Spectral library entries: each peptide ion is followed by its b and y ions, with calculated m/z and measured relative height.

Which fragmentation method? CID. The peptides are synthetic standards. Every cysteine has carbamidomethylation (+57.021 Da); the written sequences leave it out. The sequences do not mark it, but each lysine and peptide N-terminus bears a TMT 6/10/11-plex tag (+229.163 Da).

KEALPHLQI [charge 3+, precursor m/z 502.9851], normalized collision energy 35
260.160 / 64 = y2
358.739 / 43 = b2^2+
373.245 / 64 = y3
394.258 / 43 = b3^2+
450.800 / 341 = b4^2+
567.855 / 1000 = b6^2+
607.356 / 43 = y5
624.397 / 468 = b7^2+
688.427 / 43 = b8^2+
900.592 / 43 = b4

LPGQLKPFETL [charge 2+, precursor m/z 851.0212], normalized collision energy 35
343.254 / 420 = b1
440.307 / 10 = b2
497.328 / 10 = b3
548.368 / 210 = b6^2+
596.895 / 20 = b7^2+
606.313 / 150 = y5
625.387 / 60 = b4
631.371 / 10 = y9^2+
670.429 / 160 = b8^2+
679.898 / 390 = y10^2+
734.950 / 660 = b9^2+
738.471 / 110 = b5
785.474 / 750 = b10^2+
963.571 / 130 = y6
1076.655 / 70 = y7
1095.729 / 200 = b6
1204.714 / 20 = y8
1261.735 / 30 = y9
1358.788 / 1000 = y10

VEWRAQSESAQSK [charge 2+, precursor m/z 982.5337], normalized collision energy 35
329.239 / 20 = b1
376.276 / 260 = y1
458.281 / 180 = b2
463.308 / 170 = y2
500.282 / 70 = b6^2+
591.366 / 110 = y3
644.361 / 30 = b3
660.857 / 50 = y10^2+
662.403 / 20 = y4
687.354 / 50 = b10^2+
749.435 / 470 = y5
751.383 / 190 = b11^2+
753.897 / 1000 = y11^2+
794.899 / 70 = b12^2+
800.462 / 150 = b4
878.478 / 100 = y6
965.510 / 650 = y7
999.557 / 130 = b6
1086.589 / 30 = b7
1093.569 / 100 = y8
1164.606 / 250 = y9
1215.632 / 460 = b8
1302.664 / 60 = b9
1320.707 / 40 = y10
1373.701 / 80 = b10
1501.760 / 170 = b11
1506.786 / 90 = y11
1588.792 / 70 = b12
1635.829 / 60 = y12

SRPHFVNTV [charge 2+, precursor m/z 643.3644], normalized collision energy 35
219.134 / 30 = y2
317.202 / 30 = b1
333.177 / 20 = y3
354.211 / 100 = b4^2+
427.745 / 350 = b5^2+
432.245 / 50 = y4
473.303 / 180 = b2
477.280 / 480 = b6^2+
534.301 / 610 = b7^2+
579.314 / 200 = y5
584.825 / 1000 = b8^2+
707.415 / 110 = b4
716.373 / 20 = y6
813.425 / 150 = y7
854.483 / 70 = b5
953.552 / 120 = b6
969.526 / 30 = y8
1067.595 / 50 = b7

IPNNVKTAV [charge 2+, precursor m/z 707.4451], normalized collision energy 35
343.254 / 290 = b1
536.322 / 50 = y8^2+
554.350 / 10 = b3
562.863 / 80 = b6^2+
613.387 / 80 = b7^2+
647.429 / 60 = y4
648.906 / 130 = b8^2+
668.393 / 20 = b4
746.497 / 20 = y5
767.461 / 20 = b5
860.540 / 30 = y6
974.583 / 20 = y7
1071.636 / 1000 = y8

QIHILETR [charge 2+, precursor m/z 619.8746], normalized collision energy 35
175.119 / 30 = y1
276.167 / 730 = y2
358.229 / 380 = b1
361.232 / 140 = b4^2+
384.722 / 10 = y6^2+
405.209 / 50 = y3
417.774 / 80 = b5^2+
441.264 / 10 = y7^2+
471.313 / 290 = b2
482.295 / 190 = b6^2+
518.293 / 130 = y4
532.819 / 100 = b7^2+
608.372 / 310 = b3
631.377 / 120 = y5
721.456 / 360 = b4
768.436 / 400 = y6
834.540 / 290 = b5
881.520 / 380 = y7
963.582 / 1000 = b6
1064.630 / 150 = b7